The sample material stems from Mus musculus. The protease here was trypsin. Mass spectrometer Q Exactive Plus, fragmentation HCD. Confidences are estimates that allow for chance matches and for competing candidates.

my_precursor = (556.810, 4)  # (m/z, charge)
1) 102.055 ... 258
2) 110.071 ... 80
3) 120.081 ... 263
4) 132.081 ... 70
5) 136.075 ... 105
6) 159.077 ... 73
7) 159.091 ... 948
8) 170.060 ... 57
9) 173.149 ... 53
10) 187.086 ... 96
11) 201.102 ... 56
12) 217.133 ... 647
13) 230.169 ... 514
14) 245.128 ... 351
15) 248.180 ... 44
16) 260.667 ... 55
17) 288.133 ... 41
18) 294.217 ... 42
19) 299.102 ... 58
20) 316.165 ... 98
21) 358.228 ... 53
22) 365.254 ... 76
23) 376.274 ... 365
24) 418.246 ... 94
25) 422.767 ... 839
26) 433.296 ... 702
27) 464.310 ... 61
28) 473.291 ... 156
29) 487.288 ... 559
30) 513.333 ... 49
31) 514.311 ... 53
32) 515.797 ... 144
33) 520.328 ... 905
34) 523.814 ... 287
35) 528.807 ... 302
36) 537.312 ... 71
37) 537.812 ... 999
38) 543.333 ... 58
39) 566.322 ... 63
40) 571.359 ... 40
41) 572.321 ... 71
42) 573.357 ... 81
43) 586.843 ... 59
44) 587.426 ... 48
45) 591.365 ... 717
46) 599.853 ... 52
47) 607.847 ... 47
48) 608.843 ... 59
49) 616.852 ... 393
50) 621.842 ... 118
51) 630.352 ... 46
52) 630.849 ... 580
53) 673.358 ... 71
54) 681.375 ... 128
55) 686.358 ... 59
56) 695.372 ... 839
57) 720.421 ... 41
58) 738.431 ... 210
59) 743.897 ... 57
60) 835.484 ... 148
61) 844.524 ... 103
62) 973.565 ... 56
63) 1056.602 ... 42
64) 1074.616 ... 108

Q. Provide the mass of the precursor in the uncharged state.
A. By the relation M = (m/z − 1.00728) × 4, M is 2223.211 Da.

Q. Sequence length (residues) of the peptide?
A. 14 residues.

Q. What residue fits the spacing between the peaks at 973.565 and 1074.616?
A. The gap comes to 101.051. The residue that fits is threonine (T), residue mass 101.048.

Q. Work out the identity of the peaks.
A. 102.055 = immonium E, 120.081 = immonium F, 159.077 = AS internal, 159.091 = immonium W, 217.133 = PF-CO internal, 230.169 = tag ion, 245.128 = PF internal, 260.667 = y3++, 288.133 = TW internal, 294.217 = b1++, 316.165 = PFA internal, 365.254 = b3++, 376.274 = y1, 418.246 = y6++, 422.767 = b4++, 433.296 = y2, 487.288 = b5++, 520.328 = y3, 528.807 = b6-H2O++, 537.812 = b6++, 573.357 = y4-H2O, 587.426 = b1, 591.365 = y4, 621.842 = b7-H2O++, 630.849 = b7++, 695.372 = b8++, 720.421 = y5-H2O, 738.431 = y5, 743.897 = b9++, 835.484 = y6, 844.524 = b4, 973.565 = b5, 1056.602 = b6-H2O, 1074.616 = b6

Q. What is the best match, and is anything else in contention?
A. [TMT6plex]-K[TMT6plex]AADETWEPFASGK[TMT6plex]
Estimated confidence: near certain